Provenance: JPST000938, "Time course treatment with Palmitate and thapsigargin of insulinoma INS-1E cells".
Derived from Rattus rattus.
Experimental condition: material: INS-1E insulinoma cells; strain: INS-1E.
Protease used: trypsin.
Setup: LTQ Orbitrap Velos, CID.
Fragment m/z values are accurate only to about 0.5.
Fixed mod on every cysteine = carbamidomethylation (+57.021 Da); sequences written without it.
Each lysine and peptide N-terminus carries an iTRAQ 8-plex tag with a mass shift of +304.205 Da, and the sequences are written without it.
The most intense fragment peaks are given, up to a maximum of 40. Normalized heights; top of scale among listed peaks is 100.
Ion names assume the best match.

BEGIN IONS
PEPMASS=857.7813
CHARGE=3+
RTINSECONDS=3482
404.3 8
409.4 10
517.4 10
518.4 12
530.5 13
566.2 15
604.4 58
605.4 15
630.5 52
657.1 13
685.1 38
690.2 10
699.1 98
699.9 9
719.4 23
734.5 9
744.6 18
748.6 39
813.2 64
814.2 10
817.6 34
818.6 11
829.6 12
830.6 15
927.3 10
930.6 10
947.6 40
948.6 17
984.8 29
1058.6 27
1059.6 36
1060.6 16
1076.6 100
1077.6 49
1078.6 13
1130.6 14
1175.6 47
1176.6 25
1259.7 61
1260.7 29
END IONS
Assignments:
- y5, 604.4
- y6, 719.4
- y8, 947.6
- y9, 1076.6
- y10, 1175.6
- y11++, 657.1
- b4, 817.6
- b4++, 409.4
- b5, 930.6
- b6, 1059.6
- b7, 1130.6
- b7++, 566.2
- b8, 1259.7
- b8++, 630.5
- b9++, 699.1
- b10++, 748.6
- b11++, 813.2
- b13++, 927.3
- b14++, 984.8
- y9-H2O, 1058.6
- b6++ or y9-NH3++, 530.5
- y5 M+1, 605.4
- b4 M+1, 818.6
- y8 M+1, 948.6
- b6 M+1, 1060.6
- y10 M+1, 1176.6
- b8 M+1, 1260.7
Peptide call: LRQDLEAEHVEVEDTTLNR (very strong)
Elemental formula: C101[13C]7H179N32[15N]O39 | Error: -0.9 ppm | Bonds covered: 10 of 18 | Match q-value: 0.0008